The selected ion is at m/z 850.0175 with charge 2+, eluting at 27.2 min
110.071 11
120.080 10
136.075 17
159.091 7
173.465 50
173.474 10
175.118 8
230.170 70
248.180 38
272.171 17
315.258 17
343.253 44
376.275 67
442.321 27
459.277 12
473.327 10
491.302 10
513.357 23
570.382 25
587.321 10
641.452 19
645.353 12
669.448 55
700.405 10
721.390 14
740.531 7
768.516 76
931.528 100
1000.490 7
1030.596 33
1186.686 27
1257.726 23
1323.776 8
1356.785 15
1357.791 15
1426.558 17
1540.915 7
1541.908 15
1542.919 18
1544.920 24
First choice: (+229.16)-LVAGVVPLTEDK(+229.16)
How sure: 0.90
Could also be: none found
Mods: a TMT 6/10/11-plex tag on the N-terminus and a TMT 6/10/11-plex tag on K12
Precursor mass error: -7.6 ppm
Cleavages seen: 9 of 11
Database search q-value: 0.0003
Neutral mass: 1698.020 Da
Fragment ions:
ion	m/z
y6	931.528
b6	768.516
intact tag	230.170
y1	376.275
b5	669.448
b1	343.253
y7	1030.596
b2	442.321
y9	1186.686
b4	570.382
y10	1257.726
b3	513.357
a5	641.452
a1	315.258
y11 iso1	1357.791
y11	1356.785
y4	721.390
y2	491.302
b11	1323.776

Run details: In terms of species, the sample is from Thermochaetoides thermophila. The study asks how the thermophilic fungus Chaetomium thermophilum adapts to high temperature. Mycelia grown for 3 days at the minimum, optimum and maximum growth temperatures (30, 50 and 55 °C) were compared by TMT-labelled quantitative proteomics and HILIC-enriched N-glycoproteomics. Protease: trypsin. The instrument in this experiment was Q Exactive Plus; ions were fragmented by HCD.